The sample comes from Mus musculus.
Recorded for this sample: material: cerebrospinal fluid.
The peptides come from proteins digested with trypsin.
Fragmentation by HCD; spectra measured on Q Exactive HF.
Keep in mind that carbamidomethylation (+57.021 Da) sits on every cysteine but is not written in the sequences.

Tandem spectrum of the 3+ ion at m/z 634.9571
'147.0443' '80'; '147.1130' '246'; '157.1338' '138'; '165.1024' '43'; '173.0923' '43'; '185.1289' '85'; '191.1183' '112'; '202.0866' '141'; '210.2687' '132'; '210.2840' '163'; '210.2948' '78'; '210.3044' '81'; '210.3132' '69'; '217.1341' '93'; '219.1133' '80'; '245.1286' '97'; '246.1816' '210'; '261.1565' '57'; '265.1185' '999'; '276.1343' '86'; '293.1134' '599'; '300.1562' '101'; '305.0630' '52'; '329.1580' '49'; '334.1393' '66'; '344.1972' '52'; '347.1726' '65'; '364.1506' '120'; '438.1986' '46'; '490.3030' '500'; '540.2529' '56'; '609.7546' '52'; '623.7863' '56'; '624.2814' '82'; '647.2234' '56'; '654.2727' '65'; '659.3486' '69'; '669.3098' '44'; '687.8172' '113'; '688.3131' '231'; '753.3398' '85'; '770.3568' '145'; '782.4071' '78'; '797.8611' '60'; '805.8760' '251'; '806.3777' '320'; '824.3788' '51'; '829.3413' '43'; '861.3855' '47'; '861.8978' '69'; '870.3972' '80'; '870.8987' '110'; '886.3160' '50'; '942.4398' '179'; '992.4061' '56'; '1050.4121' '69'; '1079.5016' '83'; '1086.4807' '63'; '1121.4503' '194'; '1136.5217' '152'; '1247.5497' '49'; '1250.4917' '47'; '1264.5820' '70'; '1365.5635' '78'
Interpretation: YEAFQQGHCYEPFVK (prob. 99%)
PTMs: only the fixed ones
Calculated monoisotopic mass: 1901.8407 Da
Backbone bonds with an ion: 11 of 14
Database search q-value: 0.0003
Order not shown by the fragments: F4-Q5, Y10-E11, P12-F13
What each peak is: 147.11 (y1), 246.18 (y2), 490.30 (y4), 782.41 (y6), 942.44 (y7), 1079.50 (y8), 540.25 (y8^2), 1136.52 (y9), 1264.58 (y10), 770.36 (y12^2), 805.88 (y13^2), 870.40 (y14^2), 293.11 (b2), 364.15 (b3), 1121.45 (b9), 829.34 (b13^2), 1247.55 (y10-17), 623.79 (y10-18^2), 624.28 (y10-17^2), 687.82 (y11-18^2), 688.31 (y11-17^2), 861.39 (y14-18^2), 265.12 (a2), 191.12 (internal AF-28), 217.13 (internal PF-28), 219.11 (internal AF), 245.13 (internal PF), 276.13 (internal FQ), 344.20 (internal PFV), 347.17 (internal AFQ), 806.38 (y13^2 M+1), 870.90 (y14^2 M+1)